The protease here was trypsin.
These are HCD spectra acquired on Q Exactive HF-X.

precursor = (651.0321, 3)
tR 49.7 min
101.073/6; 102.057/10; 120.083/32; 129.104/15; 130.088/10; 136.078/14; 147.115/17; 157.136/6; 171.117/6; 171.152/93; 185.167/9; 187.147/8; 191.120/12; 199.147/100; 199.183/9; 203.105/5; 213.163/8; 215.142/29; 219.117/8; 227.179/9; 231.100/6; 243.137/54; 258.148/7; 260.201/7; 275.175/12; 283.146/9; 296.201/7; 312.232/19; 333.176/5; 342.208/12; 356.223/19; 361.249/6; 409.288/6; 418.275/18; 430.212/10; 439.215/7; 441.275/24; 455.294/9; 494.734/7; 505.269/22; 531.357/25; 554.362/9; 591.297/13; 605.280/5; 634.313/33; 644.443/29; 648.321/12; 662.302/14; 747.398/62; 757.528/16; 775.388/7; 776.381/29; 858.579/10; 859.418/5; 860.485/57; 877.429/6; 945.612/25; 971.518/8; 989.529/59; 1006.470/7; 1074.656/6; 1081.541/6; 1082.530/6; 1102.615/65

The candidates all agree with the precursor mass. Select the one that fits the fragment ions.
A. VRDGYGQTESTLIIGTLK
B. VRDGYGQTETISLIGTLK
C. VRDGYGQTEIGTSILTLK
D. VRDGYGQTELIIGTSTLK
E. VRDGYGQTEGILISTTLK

Final answer: A, VRDGYGQTESTLIIGTLK. Matching the b and y ions to the spectrum gives 15 for A, 13 for B, 11 for C, 11 for D and 11 for E.

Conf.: 99%
Assignments:
120.083 b2-NH3(2+)
644.443 y6
776.381 b7
945.612 y9
531.357 y5
418.275 y4
147.115 y1
757.528 y7
129.104 y1-H2O
136.078 imm(Y)
591.297 b5
648.321 b6
858.579 y8
102.057 imm(E)
430.212 b8-H2O(2+)
130.088 y1-NH3
1006.470 b9
494.734 b9-H2O(2+)
260.201 y2
439.215 b8(2+)
877.429 b8
101.073 imm(Q)
1074.656 y10
361.249 y3
859.418 b8-H2O
Probable co-eluting peptide: VVIEIIETEQK [z=2] - b2 199.147, y2 275.175, b3 312.232, b4 441.275, y4 505.269, b5 554.362, y5 634.313, y6 747.398, y7 860.485, y8 989.529, y9 1102.615